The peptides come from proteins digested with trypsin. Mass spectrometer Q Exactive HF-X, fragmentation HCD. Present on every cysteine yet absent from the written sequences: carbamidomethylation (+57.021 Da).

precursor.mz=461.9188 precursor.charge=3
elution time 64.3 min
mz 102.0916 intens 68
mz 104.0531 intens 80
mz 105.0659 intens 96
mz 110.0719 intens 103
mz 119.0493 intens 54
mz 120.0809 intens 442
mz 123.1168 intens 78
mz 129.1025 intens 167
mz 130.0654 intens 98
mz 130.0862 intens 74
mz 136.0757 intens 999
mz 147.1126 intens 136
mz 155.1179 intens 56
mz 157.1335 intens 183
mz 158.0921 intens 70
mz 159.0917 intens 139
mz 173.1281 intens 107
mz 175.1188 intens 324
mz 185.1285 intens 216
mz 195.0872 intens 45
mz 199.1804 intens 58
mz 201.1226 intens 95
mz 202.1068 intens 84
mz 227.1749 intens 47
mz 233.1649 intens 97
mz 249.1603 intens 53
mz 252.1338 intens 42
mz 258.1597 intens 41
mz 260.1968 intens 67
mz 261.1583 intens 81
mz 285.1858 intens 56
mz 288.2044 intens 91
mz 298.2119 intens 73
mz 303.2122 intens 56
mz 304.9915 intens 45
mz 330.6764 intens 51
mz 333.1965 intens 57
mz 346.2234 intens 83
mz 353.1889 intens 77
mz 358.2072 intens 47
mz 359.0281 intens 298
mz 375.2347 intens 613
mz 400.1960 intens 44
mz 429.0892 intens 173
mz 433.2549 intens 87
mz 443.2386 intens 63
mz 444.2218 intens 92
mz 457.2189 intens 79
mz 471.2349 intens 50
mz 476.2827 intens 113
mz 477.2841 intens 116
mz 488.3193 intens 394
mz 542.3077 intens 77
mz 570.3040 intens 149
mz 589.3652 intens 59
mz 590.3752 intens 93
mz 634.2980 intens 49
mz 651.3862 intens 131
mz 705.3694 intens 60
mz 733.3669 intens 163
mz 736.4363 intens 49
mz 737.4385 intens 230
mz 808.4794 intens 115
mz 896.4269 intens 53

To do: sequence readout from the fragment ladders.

The precursor sits at m/z 461.9188 with charge 3+, so the neutral mass is 1382.735 Da.

y ladder from the C-terminus, baseline water + proton = 19.018:
y1 175.1188: +156.1010 = R
y2 288.2044: +113.0856 = L/I
y3 375.2347: +87.0303 = S
y4 488.3193: +113.0846 = L/I
y5 651.3862: +163.0669 = Y
The whole peptide (MH+) lies 732.36 above the last y ion, matching residues not identified by this step

b series, N-terminal end first, starting from the mass of a proton (1.007):
b? 400.1960: +399.1887 = residues not identified by this step
b? 457.2189: +57.0229 = G
b? 570.3040: +113.0851 = L/I
b? 733.3669: +163.0629 = Y
b? 896.4269: +163.0600 = Y

So far the sequence reads [399.1887 Da]GLYYLSLR, with masses in place of the unread parts. L stands for leucine or isoleucine, which have the same mass.

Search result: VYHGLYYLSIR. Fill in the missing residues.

- VYH: calculated 399.191, observed 399.1887
The whole peptide comes to 1382.735 Da, against 1382.735 measured.

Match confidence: 99%
Matched peaks: {"y_1": 175.1188, "y_2": 288.2044, "y_3": 375.2347, "y_4": 488.3193, "y_5": 651.3862, "b_3": 400.1960, "b_4": 457.2189, "b_5": 570.3040, "b_6": 733.3669, "b_7": 896.4269, "y_1-NH3": 158.0921, "y_3-NH3": 358.2072, "a_5": 542.3077, "a_6": 705.3694, "YHGL internal": 471.2349, "H immonium": 110.0719, "Y immonium": 136.0757}